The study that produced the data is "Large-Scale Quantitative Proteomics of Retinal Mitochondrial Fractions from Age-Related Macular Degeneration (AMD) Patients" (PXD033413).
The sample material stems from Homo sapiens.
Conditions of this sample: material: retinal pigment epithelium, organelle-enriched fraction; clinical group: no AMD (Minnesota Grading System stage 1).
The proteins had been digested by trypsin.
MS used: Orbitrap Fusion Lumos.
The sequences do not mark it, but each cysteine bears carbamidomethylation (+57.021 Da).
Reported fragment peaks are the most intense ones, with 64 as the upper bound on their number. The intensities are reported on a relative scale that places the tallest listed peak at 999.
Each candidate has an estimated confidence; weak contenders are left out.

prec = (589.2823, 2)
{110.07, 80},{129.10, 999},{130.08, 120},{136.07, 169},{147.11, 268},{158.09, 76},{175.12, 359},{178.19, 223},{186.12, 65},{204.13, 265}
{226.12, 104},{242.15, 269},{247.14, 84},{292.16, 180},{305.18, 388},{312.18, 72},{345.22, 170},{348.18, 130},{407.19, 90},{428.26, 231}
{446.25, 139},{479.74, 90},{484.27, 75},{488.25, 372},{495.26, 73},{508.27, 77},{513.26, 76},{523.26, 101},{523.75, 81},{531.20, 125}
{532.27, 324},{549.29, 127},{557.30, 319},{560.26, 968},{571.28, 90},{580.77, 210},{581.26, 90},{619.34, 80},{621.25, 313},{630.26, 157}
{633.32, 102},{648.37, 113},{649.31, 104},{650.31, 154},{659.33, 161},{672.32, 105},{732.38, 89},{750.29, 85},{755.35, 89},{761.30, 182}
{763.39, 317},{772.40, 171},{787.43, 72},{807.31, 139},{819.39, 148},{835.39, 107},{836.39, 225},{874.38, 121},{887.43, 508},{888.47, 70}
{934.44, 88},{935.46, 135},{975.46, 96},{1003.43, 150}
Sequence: SDRFDEGPVR [99%]
Modifications: none | Precursor mass error: -2.0 ppm | Matched intensity: 20% | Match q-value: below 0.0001 | Protein match: Phosphatidylinositol N-acetylglucosaminyltransferase subunit Q (PIGQ, Q9BRB3) | Position in protein: 178-187 | Taxon: Homo sapiens | Neutral mass: 1176.550 Da
Ions assigned: 175.12 (y1), 428.26 (y4), 557.30 (y5), 672.32 (y6), 819.39 (y7), 488.25 (y8^2+), 621.25 (b5), 750.29 (b6), 807.31 (b7), 1003.43 (b9), 158.09 (y1-17), 479.74 (y8-17^2+)